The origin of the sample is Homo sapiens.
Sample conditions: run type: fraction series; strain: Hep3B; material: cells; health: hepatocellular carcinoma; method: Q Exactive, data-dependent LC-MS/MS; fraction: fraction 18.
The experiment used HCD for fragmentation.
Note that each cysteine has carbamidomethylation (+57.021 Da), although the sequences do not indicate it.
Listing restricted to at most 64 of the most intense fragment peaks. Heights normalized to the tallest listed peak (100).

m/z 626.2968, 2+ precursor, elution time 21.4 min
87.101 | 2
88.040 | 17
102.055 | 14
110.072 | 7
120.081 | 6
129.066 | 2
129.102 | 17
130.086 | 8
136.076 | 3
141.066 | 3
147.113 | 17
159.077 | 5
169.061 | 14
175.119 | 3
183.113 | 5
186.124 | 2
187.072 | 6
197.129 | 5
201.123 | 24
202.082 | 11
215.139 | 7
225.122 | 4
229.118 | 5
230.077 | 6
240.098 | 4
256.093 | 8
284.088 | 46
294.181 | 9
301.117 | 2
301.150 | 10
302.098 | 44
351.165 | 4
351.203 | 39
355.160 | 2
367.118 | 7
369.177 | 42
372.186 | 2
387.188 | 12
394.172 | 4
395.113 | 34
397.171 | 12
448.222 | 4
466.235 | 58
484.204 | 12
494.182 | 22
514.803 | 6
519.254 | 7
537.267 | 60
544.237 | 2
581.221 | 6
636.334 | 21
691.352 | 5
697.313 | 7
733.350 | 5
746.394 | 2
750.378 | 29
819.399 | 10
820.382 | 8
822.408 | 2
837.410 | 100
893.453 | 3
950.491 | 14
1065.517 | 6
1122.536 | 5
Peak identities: 88.040 is imm D; 102.055 is a1; 120.081 is imm F; 129.102 is y1-H2O; 130.086 is y1-NH3; 147.113 is y1; 159.077 is a2; 169.061 is b2-H2O; 183.113 is int IS-H2O; 187.072 is b2; 201.123 is int IS; 202.082 is int SN; 229.118 is int DI; 284.088 is b3-H2O; 294.181 is y2; 301.150 is int SNV; 302.098 is b3; 351.203 is y3; 372.186 is int SNVA; 397.171 is b4-H2O; 448.222 is y4-H2O; 484.204 is b5-H2O; 537.267 is y5; 636.334 is y6; 697.313 is b7-H2O; 733.350 is y7-NH3; 750.378 is y7; 819.399 is y8-H2O; 820.382 is y8-NH3; 837.410 is y8; 950.491 is y9; 1065.517 is y10; 1122.536 is y11
Possible peptides:
1) EGDISNVAN[+0.9840]GFK - 99%
Modified residues: deamidation on N9
Theoretical neutral mass: 1250.5779 Da
Mass error: +0.9 ppm
Matched intensity: 68%
Cleavages seen: 10 of 11
Observed mass: 1250.579 Da
Residues the ladder does not order: A8-N9